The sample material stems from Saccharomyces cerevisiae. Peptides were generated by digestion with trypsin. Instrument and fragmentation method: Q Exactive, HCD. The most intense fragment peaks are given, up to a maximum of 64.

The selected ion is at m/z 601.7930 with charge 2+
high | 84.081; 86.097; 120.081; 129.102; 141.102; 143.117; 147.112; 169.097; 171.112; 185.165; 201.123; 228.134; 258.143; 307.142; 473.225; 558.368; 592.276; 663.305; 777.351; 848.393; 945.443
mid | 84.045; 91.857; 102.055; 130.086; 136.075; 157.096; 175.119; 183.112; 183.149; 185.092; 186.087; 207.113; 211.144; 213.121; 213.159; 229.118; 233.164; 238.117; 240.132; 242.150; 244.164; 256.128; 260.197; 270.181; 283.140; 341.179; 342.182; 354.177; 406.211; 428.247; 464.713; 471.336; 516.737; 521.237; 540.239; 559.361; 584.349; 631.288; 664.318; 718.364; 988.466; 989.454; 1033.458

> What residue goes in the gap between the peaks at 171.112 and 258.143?
The separation is 87.031, consistent with serine (S) at residue mass 87.032.

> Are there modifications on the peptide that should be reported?
Reportable modification: yes; carbamidomethylation on C11.

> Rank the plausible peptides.
GLSPANAADVC[+57.0215]K - 99%

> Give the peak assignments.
[(86.097, "immonium L/I"), (143.117, "a2+"), (473.225, "y9++"), (171.112, "b2+"), (129.102, "y1-H2O+"), (777.351, "y7+"), (201.123, "LS internal"), (307.142, "y2+"), (945.443, "y9+"), (147.112, "y1+"), (84.081, "immonium K-NH3"), (848.393, "y8+"), (141.102, "PA-CO internal"), (592.276, "y5+"), (169.097, "PA internal"), (663.305, "y6+"), (258.143, "b3+"), (185.092, "SP internal"), (406.211, "y3+"), (130.086, "y1-NH3+"), (521.237, "y4+"), (238.117, "SPA-H2O internal"), (283.140, "PAN internal"), (157.096, "SP-CO internal"), (256.128, "SPA internal"), (516.737, "y10++"), (540.239, "PANAAD internal"), (186.087, "AN internal"), (354.177, "PANA internal"), (464.713, "y9-NH3++"), (240.132, "b3-H2O+"), (183.112, "LS-H2O internal")]

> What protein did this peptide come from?
Vacuolar protein sorting/targeting protein VPS10 (PEP1, P32319), residues 1330 to 1341.

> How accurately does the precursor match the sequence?
The computed m/z is 601.7953; the error is therefore -3.9 ppm.

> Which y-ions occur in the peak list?
y1, y2, y3, y4, y5, y6, y7, y8, y9 and y10.

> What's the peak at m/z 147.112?
The peak at m/z 147.112 comes from y1+, that is, the last residue (K), charge 1+.